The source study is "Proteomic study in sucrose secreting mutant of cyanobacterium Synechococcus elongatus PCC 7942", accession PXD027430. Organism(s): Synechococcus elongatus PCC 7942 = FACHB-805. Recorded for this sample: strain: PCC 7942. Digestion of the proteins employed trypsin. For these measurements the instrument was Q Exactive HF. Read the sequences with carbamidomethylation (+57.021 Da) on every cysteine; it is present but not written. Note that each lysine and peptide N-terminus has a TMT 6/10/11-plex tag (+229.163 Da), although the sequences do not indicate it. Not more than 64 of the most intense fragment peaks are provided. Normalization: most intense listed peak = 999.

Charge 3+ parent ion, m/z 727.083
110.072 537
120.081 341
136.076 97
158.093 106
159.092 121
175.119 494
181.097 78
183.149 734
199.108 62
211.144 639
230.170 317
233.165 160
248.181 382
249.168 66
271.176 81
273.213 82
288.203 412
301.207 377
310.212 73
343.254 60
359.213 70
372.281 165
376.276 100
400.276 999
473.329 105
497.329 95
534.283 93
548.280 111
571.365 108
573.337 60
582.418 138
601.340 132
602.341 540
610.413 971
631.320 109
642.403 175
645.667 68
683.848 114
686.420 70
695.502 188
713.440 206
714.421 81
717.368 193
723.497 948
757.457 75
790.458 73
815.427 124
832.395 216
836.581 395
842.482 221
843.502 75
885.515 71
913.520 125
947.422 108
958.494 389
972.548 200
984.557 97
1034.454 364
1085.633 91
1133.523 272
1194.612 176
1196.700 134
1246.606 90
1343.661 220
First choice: AVPLLLPLVSDDDWQIR
Reliability: confident, 99%
Other candidates: nothing close
Elemental formula: C98[13C]4H164N23[15N]O28
Backbone bonds with an ion: 15 of 16
Neutral mass: 2178.227 Da
Peak assignments:
158.09	y1-NH3
159.09	W immonium
175.12	y1
183.15	internal PL-CO
211.14	internal PL
230.17	intact tag
271.18	y2-NH3
273.21	a1
288.20	y2
301.21	b1
310.21	internal VPL
372.28	a2
400.28	b2
497.33	b3
582.42	a4
602.34	y4
610.41	b4
695.50	a5
717.37	y5
723.50	b5
832.40	y6
836.58	b6
947.42	y7
1034.45	y8
1133.52	y9
1246.61	y10
1343.66	y11